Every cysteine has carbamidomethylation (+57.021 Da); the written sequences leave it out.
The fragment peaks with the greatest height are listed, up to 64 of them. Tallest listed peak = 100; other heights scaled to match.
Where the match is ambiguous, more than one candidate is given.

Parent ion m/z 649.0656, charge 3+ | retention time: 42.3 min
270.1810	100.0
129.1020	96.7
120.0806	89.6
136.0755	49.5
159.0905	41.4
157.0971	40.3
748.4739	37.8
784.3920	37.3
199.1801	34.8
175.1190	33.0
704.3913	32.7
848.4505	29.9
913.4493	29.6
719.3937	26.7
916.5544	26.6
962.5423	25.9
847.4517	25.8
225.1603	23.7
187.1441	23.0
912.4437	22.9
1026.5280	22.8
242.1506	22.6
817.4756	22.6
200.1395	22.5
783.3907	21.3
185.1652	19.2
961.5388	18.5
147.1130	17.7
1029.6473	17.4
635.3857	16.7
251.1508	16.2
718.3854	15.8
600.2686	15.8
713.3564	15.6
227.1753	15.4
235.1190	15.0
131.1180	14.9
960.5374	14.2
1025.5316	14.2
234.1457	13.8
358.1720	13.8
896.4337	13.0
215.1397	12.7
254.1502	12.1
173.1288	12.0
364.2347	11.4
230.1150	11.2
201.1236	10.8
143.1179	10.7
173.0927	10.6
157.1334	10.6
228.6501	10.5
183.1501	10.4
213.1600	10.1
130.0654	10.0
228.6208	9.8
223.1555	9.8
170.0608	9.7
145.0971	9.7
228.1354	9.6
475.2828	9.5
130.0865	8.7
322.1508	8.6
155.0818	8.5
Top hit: ATVLLHLPALVITQQISK (99%)
Modified residues: none
Molecular formula: C90H157N23O24
Theoretical neutral mass: 1944.1772 Da
Precursor mass error: -1.1 ppm
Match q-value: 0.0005
Observed mass: 1944.175 Da
Ions assigned:
270.1810	100.0 none
129.1020	96.7 y1-H2O
120.0806	89.6 none
136.0755	49.5 none
159.0905	41.4 none
157.0971	40.3 none
748.4739	37.8 b7
784.3920	37.3 none
199.1801	34.8 none
175.1190	33.0 none
704.3913	32.7 y6
848.4505	29.9 none
913.4493	29.6 none
719.3937	26.7 none
916.5544	26.6 b9
962.5423	25.9 none
847.4517	25.8 none
225.1603	23.7 none
187.1441	23.0 none
912.4437	22.9 none
1026.5280	22.8 none
242.1506	22.6 none
817.4756	22.6 y7
200.1395	22.5 none
783.3907	21.3 none
185.1652	19.2 none
961.5388	18.5 none
147.1130	17.7 y1
1029.6473	17.4 b10
635.3857	16.7 b6
251.1508	16.2 none
718.3854	15.8 none
600.2686	15.8 none
713.3564	15.6 none
227.1753	15.4 none
235.1190	15.0 none
131.1180	14.9 none
960.5374	14.2 none
1025.5316	14.2 none
234.1457	13.8 y2
358.1720	13.8 none
896.4337	13.0 none
215.1397	12.7 none
254.1502	12.1 b3-H2O
173.1288	12.0 none
364.2347	11.4 none
230.1150	11.2 none
201.1236	10.8 none
143.1179	10.7 none
173.0927	10.6 b2
157.1334	10.6 none
228.6501	10.5 none
183.1501	10.4 none
213.1600	10.1 none
130.0654	10.0 none
228.6208	9.8 none
223.1555	9.8 none
170.0608	9.7 none
145.0971	9.7 a2
228.1354	9.6 none
475.2828	9.5 y4
130.0865	8.7 y1-NH3
322.1508	8.6 none
155.0818	8.5 b2-H2O

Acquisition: Digestion protease: trypsin. The mass spectrometer used was Q Exactive HF, with HCD as the fragmentation method.